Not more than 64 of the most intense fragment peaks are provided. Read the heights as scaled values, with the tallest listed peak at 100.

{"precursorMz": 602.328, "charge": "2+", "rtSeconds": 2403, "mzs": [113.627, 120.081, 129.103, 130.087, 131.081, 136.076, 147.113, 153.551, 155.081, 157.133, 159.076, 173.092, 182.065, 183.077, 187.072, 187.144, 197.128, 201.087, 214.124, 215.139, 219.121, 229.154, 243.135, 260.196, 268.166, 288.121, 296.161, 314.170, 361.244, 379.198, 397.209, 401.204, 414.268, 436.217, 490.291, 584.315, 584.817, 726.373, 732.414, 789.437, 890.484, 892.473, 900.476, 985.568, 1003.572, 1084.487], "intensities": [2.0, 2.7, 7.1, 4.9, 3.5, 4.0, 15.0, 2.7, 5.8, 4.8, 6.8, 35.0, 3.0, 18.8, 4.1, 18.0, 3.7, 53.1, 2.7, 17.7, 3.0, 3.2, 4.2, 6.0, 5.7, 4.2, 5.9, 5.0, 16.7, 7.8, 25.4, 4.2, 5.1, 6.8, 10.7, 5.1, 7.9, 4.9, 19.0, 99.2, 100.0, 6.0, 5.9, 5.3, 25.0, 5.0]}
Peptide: EALTGELETLK
Conf.: 0.99
PTMs: none | Monoisotopic mass: 1202.6394 Da | Intensity explained: 85% | Backbone bonds with an ion: 8 of 10 | Observed mass: 1202.641 Da | Order not fixed by the main ion series: E1-A2, E6-L7
Annotated peaks:
129.103  y1-H2O
130.087  y1-NH3
131.081  internal TG-CO
147.113  y1
159.076  internal TG
173.092  a2
183.077  b2-H2O
187.072  internal GE
187.144  internal LT-CO
197.128  internal LT-H2O
201.087  b2
215.139  internal LT
243.135  internal EL
260.196  y2
288.121  internal TGE
296.161  b3-H2O
314.170  b3
361.244  y3
397.209  b4-H2O
401.204  internal LTGE
490.291  y4
732.414  y6
789.437  y7
890.484  y8
985.568  y9-H2O
1003.572  y9

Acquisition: Taxon: Homo sapiens. Precursor fragmentation: HCD.